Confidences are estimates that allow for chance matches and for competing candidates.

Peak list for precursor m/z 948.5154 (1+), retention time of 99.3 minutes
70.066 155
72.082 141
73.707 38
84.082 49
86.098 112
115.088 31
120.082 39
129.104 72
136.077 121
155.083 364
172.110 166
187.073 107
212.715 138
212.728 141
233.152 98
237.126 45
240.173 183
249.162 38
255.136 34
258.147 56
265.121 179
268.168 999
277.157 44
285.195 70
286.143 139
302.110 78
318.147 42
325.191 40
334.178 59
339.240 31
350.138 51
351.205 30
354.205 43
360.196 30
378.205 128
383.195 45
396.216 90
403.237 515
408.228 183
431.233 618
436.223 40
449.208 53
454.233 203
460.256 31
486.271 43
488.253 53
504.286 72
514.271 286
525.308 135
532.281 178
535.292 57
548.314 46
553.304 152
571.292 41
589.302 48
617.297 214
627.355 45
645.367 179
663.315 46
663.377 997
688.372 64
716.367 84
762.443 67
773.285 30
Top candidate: GEVPGLYTL (fairly confident)
Elemental formula: C44H69N9O14
Calculated mass: 947.4964 Da
Bond coverage: 5 of 8
Taxon: Homo sapiens
Marked peaks:
70.066 155 Imm-P
72.082 141 Imm-V
73.707 38 unknown
84.082 49 unknown
86.098 112 Imm-L/I
115.088 31 unknown
120.082 39 unknown
129.104 72 unknown
136.077 121 Imm-Y
155.083 364 unknown
172.110 166 unknown
187.073 107 b2
212.715 138 unknown
212.728 141 unknown
233.152 98 y2
237.126 45 unknown
240.173 183 unknown
249.162 38 unknown
255.136 34 unknown
258.147 56 a3
265.121 179 unknown
268.168 999 int(PGL)
277.157 44 unknown
285.195 70 unknown
286.143 139 b3
302.110 78 unknown
318.147 42 unknown
325.191 40 unknown
334.178 59 int(GLY)
339.240 31 unknown
350.138 51 unknown
351.205 30 unknown
354.205 43 unknown
360.196 30 unknown
378.205 128 y3-H2O
383.195 45 b4
396.216 90 y3
403.237 515 unknown
408.228 183 unknown
431.233 618 int(PGLY)
436.223 40 unknown
449.208 53 unknown
454.233 203 unknown
460.256 31 unknown
486.271 43 unknown
488.253 53 unknown
504.286 72 unknown
514.271 286 unknown
525.308 135 a6
532.281 178 int(PGLYT)
535.292 57 b6-H2O
548.314 46 y5-H2O
553.304 152 b6
571.292 41 unknown
589.302 48 unknown
617.297 214 unknown
627.355 45 unknown
645.367 179 y6-H2O
663.315 46 unknown
663.377 997 y6
688.372 64 a7
716.367 84 b7
762.443 67 y7
773.285 30 unknown

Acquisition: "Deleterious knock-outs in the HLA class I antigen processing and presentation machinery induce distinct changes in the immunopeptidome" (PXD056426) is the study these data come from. In terms of species, the sample is from Homo sapiens. Sample details: strain: HAP1; material: cultured cells; extract: HLA class I immunopeptides (W6/32 immunoprecipitation). No enzymatic digestion preceded the measurement of these peptides. The peptide ions were fragmented by HCD; the mass spectrometer was Q Exactive HF.